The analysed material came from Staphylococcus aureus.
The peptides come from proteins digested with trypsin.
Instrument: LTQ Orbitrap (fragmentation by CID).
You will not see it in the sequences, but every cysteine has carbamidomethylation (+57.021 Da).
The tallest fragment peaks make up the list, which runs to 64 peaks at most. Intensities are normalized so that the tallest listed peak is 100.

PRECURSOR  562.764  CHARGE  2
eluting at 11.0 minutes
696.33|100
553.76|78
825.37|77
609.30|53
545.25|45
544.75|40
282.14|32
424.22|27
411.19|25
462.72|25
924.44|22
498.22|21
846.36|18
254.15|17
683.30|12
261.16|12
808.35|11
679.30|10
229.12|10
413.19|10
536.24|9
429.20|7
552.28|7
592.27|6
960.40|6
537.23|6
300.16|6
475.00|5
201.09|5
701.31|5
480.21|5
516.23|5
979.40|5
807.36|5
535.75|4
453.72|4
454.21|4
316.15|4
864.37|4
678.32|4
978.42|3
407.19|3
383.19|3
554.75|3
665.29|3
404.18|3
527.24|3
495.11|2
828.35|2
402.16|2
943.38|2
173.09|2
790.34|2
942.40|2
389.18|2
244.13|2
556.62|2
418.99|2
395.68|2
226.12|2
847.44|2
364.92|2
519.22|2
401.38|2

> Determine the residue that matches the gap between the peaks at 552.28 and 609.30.
The observed gap, 57.02, agrees with the residue mass of glycine (G), 57.02.

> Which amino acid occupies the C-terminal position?
Lysine, written K.

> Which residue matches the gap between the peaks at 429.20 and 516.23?
A residue mass of 87.03, that of serine (S), matches the observed gap of 87.03.

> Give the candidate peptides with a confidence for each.
EAVESGQYNK - 99%

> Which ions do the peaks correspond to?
[(261.16, "y2"), (424.22, "y3"), (552.28, "y4"), (609.30, "y5"), (696.33, "y6"), (825.37, "y7"), (413.19, "y7 2+"), (924.44, "y8"), (462.72, "y8 2+"), (201.09, "b2"), (300.16, "b3"), (429.20, "b4"), (516.23, "b5"), (701.31, "b7"), (864.37, "b8"), (978.42, "b9"), (244.13, "y2-NH3"), (407.19, "y3-NH3"), (592.27, "y5-NH3"), (678.32, "y6-H2O"), (679.30, "y6-NH3"), (807.36, "y7-H2O"), (808.35, "y7-NH3"), (404.18, "y7-H2O 2+"), (453.72, "y8-H2O 2+"), (454.21, "y8-NH3 2+"), (282.14, "b3-H2O"), (411.19, "b4-H2O"), (498.22, "b5-H2O"), (683.30, "b7-H2O"), (846.36, "b8-H2O"), (960.40, "b9-H2O"), (173.09, "a2"), (553.76, "p-H2O 2+"), (229.12, "int(VE)"), (316.15, "int(VES)"), (402.16, "int(ESGQ)")]